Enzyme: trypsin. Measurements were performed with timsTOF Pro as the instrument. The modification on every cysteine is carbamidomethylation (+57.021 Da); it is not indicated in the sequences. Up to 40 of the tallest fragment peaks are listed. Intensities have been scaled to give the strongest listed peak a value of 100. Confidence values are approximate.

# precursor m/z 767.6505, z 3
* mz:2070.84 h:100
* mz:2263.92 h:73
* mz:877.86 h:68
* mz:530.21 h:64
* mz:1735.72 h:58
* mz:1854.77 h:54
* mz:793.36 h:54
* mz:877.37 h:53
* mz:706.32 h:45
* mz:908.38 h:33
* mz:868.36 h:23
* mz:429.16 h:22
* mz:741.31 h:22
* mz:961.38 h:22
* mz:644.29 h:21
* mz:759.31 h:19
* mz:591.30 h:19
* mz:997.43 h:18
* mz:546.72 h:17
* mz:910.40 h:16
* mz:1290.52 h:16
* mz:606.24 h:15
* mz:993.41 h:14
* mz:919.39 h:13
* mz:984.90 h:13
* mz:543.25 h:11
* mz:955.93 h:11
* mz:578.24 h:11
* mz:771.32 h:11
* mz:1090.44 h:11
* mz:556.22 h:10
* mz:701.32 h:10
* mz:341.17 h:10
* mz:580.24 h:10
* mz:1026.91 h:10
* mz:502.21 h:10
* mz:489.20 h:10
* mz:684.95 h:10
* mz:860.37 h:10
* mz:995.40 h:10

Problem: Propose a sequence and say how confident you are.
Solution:
#1 ETSETPDKSDTDSDSDTDEVK, firm, 99%

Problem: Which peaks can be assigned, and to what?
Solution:
* 429.16 = b4-H2O
* 489.20 = y9-H2O++
* 530.21 = b5-H2O
* 546.72 = y10-H2O++
* 591.30 = y5
* 606.24 = y11++
* 644.29 = internal PDKSDT
* 706.32 = y6
* 771.32 = y14++
* 793.36 = y7
* 868.36 = y16-H2O++
* 877.37 = y16++
* 877.86 = y16++ iso1
* 908.38 = y8
* 919.39 = y17-NH3++
* 995.40 = y9
* 1026.91 = y19-H2O++
* 1090.44 = b10
* 1735.72 = y16-H2O
* 1854.77 = y17
* 2070.84 = y19

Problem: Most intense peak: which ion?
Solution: Assignment for m/z 2070.84: y19, i.e. the last 19 residues (SETPDKSDTDSDSDTDEVK), charge 1+.

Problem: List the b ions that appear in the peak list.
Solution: b10.

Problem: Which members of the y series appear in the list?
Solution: y5, y6, y7, y8, y9, y11, y14, y16, y17 and y19.